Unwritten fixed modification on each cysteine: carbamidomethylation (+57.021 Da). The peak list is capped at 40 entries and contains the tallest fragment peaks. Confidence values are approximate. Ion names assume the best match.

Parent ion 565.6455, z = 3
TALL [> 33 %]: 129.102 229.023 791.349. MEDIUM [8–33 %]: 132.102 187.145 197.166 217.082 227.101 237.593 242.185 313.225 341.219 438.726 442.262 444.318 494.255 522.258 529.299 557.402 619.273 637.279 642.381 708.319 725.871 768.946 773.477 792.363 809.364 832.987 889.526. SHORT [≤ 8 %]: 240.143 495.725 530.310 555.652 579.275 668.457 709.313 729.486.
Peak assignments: 132.102 y1 +L, 444.318 y4 +KAL, 557.402 y5 +I, 773.477 y7 +SE, 637.279 b5, 708.319 b6 +A, 809.364 b7 +T, 725.871 b13^2, 227.101 b2-NH3, 619.273 b5-H2O, 791.349 b7-H2O, 313.225 int(IKA), 442.262 int(EIKA)
ID: KDYETATLSEIKALL [high]
Mods: none; Molecular formula: C76H127N17O26; Calculated mass: 1693.9138 Da; Bond coverage: 8 of 14; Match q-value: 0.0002; From protein: Alpha-actinin-1 (ACTN1, P12814); Location: 420-434; Protein's organism: Homo sapiens; Precursor neutral mass: 1693.915 Da

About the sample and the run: In terms of species, the sample is from Homo sapiens. Sample conditions: material: frontal cortex; clinical group: Alzheimer's disease. Proteins were digested with Lys-N. For these measurements the instrument was Orbitrap Eclipse and fragmentation was done by HCD.